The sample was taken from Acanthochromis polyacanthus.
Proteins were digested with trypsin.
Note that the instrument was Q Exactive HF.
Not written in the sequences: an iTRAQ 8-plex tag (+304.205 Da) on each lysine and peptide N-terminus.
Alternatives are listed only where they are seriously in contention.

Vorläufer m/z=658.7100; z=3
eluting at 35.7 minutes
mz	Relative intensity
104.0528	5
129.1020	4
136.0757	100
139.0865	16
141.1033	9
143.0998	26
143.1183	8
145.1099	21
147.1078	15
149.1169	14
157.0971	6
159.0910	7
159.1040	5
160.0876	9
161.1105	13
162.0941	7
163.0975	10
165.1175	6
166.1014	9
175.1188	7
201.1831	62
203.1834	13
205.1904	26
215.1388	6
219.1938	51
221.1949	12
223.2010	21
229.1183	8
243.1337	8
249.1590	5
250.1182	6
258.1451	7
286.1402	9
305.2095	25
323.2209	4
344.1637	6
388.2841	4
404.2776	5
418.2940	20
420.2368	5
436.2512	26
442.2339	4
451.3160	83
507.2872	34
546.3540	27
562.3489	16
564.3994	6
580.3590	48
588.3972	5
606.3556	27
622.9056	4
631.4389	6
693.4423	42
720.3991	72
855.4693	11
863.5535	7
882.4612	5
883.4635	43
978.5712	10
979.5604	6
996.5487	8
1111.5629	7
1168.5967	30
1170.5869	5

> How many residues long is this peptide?
It has 12 residues.

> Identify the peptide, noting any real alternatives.
  MAVNYIDGILEK 0.99

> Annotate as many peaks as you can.
immonium Y = 136.0757; y1+ = 451.3160; b4+ = 720.3991; y2+ = 580.3590; b5+ = 883.4635; y3+ = 693.4423; b2+ = 507.2872; b8+ = 1168.5967; b3+ = 606.3556; b1+ = 436.2512; intact tag = 305.2095; y2-H2O+ = 562.3489; a5+ = 855.4693; y6+ = 978.5712; int. IDG = 286.1402; int. LE = 243.1337; b6+ = 996.5487; int. ID = 229.1183; y5+ = 863.5535; b7+ = 1111.5629; int. LE-CO = 215.1388; immonium M = 104.0528

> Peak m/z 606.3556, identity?
The peak at m/z 606.3556 belongs to b3+, i.e. the first 3 residues (MAV), charge 1+.